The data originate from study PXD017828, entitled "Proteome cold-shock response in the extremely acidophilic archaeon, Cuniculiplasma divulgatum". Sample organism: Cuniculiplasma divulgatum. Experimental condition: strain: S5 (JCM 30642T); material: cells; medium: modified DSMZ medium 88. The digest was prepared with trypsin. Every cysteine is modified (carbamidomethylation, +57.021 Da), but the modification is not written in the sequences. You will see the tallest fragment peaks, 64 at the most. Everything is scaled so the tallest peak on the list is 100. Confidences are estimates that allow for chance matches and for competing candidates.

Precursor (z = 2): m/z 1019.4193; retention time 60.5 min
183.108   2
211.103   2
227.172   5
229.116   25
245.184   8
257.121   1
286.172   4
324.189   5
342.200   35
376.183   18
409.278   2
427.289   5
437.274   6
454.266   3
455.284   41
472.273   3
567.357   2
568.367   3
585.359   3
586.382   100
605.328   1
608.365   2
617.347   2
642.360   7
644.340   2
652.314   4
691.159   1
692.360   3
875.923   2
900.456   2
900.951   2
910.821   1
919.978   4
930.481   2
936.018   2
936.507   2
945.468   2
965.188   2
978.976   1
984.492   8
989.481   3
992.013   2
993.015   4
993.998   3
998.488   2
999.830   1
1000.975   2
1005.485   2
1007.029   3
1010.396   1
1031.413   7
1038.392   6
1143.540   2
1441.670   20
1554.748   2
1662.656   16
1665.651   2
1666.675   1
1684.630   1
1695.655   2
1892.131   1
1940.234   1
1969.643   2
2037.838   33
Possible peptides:
1) SAPSPGGQGGMGGMGGMGGMPPY (prob. 60%)
Annotation: 376.18 y3, 1695.66 y19, 1662.66 b20, 1010.40 precursor-H2O(2+), 2037.84 precursor